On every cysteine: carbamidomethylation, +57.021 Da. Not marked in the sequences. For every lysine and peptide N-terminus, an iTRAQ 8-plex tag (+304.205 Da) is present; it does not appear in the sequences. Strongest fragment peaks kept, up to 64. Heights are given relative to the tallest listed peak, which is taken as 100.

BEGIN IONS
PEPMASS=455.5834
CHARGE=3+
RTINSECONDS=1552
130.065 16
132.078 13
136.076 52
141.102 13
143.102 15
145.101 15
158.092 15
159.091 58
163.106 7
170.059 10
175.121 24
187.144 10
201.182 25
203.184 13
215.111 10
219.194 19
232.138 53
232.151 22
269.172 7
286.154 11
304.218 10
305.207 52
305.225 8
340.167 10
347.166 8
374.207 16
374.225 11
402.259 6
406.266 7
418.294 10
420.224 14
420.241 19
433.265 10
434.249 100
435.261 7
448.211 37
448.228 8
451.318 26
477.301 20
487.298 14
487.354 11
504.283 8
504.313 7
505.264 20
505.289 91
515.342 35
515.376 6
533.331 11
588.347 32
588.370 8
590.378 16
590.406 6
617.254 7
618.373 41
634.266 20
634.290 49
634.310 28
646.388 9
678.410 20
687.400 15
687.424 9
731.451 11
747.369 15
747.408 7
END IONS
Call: EALLWTDGR
ID confidence: confident, 99%
Modified residues: only the fixed ones; Mass error: -8.7 ppm; From protein: Xaa-Pro aminopeptidase P (Ahy_B05g079414, A0A444Z9S5); Protein positions: 61-69; Protein's organism: Arachis hypogaea
Peaks accounted for:
y1: 175.121
y2: 232.138
y3: 347.166
y4: 448.211
y5: 634.290
y6: 747.369
b1: 434.249
b2: 505.289
b3: 618.373
b4: 731.451
y1-NH3: 158.092
y2-NH3: 215.111
y5-NH3: 617.254
a1: 406.266
a2: 477.301
a3: 590.378
imm W: 159.091

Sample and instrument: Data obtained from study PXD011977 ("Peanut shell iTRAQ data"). The sample was obtained from Arachis hypogaea. Protein digestion was performed with trypsin. Instrument for these spectra: TripleTOF 5600.